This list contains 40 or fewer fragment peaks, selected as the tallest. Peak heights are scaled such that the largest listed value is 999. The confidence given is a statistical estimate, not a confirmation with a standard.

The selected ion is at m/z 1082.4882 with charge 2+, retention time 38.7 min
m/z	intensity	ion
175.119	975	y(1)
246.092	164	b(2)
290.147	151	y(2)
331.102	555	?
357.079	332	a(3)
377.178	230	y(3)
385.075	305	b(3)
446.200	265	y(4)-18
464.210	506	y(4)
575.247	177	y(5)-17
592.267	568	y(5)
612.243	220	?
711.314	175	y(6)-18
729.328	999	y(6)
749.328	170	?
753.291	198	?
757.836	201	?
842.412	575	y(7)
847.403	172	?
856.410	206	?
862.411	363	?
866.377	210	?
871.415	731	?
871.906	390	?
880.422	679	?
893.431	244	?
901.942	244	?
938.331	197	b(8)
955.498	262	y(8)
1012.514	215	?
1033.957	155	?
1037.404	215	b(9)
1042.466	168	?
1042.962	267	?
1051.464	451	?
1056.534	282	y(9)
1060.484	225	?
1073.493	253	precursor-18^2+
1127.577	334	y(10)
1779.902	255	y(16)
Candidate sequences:
  NMDPLNDNVATLLHQSSDR, carrying an aluminium ion in place of three protons (+23.958 Da) at an undetermined site - 90%
Protein match: Myosin-10 (MYH10, P35580); Residues: 595-613; Organism: Homo sapiens

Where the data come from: Taxonomy: Homo sapiens. Recorded for this sample: strain: HEK293T; material: cells; genotype: overexpression of GFP-USF2; treatment: GFP-Trap pull-down (bait GFP-USF2); extract: GFP-Trap eluate. Protease for the digest: trypsin. MS/MS on Orbitrap Exploris 240, fragmentation by HCD.